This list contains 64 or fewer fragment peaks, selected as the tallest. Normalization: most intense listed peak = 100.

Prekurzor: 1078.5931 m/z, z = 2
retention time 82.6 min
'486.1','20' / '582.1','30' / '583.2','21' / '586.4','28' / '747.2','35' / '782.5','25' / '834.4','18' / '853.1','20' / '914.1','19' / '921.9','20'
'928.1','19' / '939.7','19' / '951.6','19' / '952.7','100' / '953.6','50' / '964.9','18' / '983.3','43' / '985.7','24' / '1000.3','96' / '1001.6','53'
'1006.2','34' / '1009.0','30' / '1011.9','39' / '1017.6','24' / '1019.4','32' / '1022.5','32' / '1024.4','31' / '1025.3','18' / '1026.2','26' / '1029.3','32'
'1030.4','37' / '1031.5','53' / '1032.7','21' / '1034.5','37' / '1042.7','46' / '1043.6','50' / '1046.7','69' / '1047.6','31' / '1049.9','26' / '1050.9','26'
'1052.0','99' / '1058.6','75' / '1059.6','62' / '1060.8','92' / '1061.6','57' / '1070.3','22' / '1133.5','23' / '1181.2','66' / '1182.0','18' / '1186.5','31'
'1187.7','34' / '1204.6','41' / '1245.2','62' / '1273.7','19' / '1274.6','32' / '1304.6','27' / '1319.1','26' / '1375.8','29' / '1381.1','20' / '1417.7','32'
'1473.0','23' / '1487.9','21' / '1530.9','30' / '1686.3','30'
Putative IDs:
#1 LALQQDLTSM(diox)APGLVIQAVR [40%]
Observed mass: 2155.172 Da
Interpreted peaks: 586.4 [y5] | 782.5 [b7] | 952.7 [y9] | 953.6 [y9 iso1] | 1022.5 [y19++] | 1133.5 [b10] | 1186.5 [y11] | 1204.6 [b11] | 1273.7 [y12] | 1487.9 [y14]

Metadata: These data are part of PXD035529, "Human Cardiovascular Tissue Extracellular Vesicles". Recorded for this sample: organism: Homo sapiens; material: carotid artery tissue extracellular vesicles. Protein cleavage by trypsin. The instrument was Orbitrap Fusion Lumos, and the fragmentation method was CID. Expect fragment mass errors of up to 0.5 m/z.